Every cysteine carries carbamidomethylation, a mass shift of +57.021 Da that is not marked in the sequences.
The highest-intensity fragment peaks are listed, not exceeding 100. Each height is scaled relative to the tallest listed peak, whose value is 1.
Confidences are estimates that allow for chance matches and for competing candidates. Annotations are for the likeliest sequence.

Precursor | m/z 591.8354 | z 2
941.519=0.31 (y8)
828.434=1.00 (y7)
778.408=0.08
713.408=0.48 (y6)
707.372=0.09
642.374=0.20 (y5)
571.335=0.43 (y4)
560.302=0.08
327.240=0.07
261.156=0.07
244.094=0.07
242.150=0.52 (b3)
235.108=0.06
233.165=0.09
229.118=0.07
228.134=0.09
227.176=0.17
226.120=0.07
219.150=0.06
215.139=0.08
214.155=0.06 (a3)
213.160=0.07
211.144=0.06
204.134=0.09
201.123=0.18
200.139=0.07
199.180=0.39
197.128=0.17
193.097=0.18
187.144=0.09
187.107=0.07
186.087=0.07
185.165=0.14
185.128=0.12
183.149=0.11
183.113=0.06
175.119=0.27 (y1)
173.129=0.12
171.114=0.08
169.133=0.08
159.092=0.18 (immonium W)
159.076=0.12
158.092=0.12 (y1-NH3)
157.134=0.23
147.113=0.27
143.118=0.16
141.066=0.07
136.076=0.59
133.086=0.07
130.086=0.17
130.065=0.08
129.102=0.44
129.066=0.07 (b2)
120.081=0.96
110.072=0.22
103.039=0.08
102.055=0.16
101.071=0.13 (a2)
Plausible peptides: {"AGLIDAAPWIR": 0.99}
Mods: none | Chemical formula: C55H87N15O14 | Explained intensity: 35% | Cleavages seen: 7 of 10 | Source protein: Nucleobase-ascorbate transporter-like protein (25489549, A0A072VA43) | Residues: 261-271 | Precursor neutral mass: 1181.656 Da

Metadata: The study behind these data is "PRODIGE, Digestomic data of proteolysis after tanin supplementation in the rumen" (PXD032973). Species: Medicago x varia. The study examines how tannin supplementation affects the fate of dietary alfalfa protein along the ruminant digestive tract, using a dynamic in vitro digester under controlled conditions. Peptides and proteins released during digestion were identified by high-resolution LC-MS/MS with label-free quantitation. The protease used was trypsin.